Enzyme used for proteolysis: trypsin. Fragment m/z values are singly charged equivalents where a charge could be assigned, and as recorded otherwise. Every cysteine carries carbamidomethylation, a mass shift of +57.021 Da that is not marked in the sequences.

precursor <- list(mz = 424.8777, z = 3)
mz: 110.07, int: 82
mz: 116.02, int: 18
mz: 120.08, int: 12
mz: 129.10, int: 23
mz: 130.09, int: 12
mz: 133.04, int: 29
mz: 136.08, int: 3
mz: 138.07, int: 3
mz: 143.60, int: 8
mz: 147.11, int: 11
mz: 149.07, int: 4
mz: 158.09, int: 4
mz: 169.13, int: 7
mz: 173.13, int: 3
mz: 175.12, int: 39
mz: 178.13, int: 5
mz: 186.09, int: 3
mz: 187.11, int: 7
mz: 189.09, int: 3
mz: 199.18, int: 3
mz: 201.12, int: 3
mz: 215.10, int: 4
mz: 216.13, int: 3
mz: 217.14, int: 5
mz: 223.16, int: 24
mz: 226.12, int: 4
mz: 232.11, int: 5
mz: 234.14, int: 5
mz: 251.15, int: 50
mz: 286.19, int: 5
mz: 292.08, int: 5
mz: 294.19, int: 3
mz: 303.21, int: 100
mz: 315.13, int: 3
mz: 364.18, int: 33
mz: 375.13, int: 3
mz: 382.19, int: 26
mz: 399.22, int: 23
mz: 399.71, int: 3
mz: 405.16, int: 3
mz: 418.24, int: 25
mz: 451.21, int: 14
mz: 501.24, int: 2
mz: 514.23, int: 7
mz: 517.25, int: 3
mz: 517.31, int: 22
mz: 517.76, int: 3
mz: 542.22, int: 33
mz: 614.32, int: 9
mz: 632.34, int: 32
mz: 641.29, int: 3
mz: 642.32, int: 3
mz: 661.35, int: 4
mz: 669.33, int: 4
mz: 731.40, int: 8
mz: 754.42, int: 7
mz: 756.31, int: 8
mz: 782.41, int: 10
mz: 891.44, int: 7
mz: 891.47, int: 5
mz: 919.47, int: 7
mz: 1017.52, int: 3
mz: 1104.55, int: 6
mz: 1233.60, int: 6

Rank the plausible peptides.
HLMCVDVDKR (prob. 99%)

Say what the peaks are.
303.21 y2+, 110.07 immonium H, 251.15 b2+, 175.12 y1+, 364.18 b3-H2O+, 542.22 b4+, 632.34 y5+, 133.04 immonium C(cam), 382.19 b3+, 418.24 y3+, 223.16 a2+, 517.31 y4+, 756.31 b6+, 731.40 y6+, 143.60 y2-NH3++, 514.23 a4+, 187.11 internal-VD-CO, 891.44 y7+, 292.08 internal-MC, 286.19 y2-NH3+, 158.09 y1-NH3+, 215.10 internal-VD, 641.29 b5+, 375.13 internal-CVD, 405.16 internal-LMC

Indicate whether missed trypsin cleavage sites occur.
The chain stayed uncut after K9, which makes 1.